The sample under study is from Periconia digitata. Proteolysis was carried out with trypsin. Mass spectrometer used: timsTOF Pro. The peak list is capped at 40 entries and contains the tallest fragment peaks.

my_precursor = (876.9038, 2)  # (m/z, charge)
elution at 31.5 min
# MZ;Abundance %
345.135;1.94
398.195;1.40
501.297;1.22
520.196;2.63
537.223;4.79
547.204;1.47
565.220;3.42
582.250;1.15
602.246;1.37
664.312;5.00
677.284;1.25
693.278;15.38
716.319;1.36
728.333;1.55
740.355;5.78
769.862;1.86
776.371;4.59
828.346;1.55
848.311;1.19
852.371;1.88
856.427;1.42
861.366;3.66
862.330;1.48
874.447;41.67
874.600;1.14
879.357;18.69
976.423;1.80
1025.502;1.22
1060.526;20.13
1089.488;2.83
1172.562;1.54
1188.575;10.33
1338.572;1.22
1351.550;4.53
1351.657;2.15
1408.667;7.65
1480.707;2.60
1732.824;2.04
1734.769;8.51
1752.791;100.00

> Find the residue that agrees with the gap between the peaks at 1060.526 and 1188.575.
Measured gap 128.049 versus residue mass 128.059: a match to glutamine (Q).

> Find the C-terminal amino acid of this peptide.
Lysine (K).

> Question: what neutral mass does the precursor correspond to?
1751.793 Da; that is (m/z − 1.00728) times 2.

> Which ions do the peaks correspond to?
| m/z | ion |
|---|---|
| 664.312 | y6 |
| 874.447 | y8 |
| 1060.526 | y9 |
| 1188.575 | y10 |
| 1351.657 | y11 |
| 1408.667 | y12 |
| 740.355 | y13++ |
| 345.135 | b4 |
| 565.220 | b6 |
| 693.278 | b7 |
| 879.357 | b8 |
| 976.423 | b9 |
| 1089.488 | b10 |
| 856.427 | y8-H2O |
| 547.204 | b6-H2O |
| 862.330 | b8-NH3 |
| 537.223 | a6 |
| 1752.791 | precursor |

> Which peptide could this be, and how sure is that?
SDAAGYQWPLSSVDEK
Chance of being right: 0.99

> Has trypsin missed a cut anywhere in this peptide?
Missed cleavages: none.

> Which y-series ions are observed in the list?
y6, y8, y9, y10, y11, y12 and y13.

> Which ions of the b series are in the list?
b4, b6, b7, b8, b9 and b10.